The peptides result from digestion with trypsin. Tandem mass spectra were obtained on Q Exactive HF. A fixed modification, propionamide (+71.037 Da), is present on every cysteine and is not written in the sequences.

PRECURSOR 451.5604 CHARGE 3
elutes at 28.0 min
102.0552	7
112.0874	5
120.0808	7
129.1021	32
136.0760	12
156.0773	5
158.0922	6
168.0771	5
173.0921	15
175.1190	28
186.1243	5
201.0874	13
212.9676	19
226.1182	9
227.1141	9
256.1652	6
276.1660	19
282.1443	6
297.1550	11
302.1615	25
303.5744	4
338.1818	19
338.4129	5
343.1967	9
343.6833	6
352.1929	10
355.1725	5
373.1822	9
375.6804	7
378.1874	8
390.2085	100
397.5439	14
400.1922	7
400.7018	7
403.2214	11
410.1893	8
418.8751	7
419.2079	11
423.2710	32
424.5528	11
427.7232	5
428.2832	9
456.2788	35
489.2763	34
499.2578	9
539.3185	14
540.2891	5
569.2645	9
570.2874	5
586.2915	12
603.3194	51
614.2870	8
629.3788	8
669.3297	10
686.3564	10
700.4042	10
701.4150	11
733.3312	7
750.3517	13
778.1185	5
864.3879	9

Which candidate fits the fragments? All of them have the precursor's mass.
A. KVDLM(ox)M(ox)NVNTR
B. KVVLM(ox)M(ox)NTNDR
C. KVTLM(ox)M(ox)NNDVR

A - KVDLM(ox)M(ox)NVNTR. Compare the matched b and y ions: 11 for A, 1 for B and 1 for C.

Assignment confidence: secure, 99%
Ion assignments: 175.12 is y1, 276.17 is y2, 390.21 is y3, 489.28 is y4, 343.20 is b3, 456.28 is b4, 603.32 is b5, 302.16 is b5++, 750.35 is b6, 375.68 is b6++, 864.39 is b7, 158.09 is y1-NH3, 373.18 is y3-NH3, 686.36 is y6-CH4SO, 539.32 is b5-CH4SO, 586.29 is b5-NH3, 733.33 is b6-NH3, 428.28 is a4, 112.09 is immonium R-NH3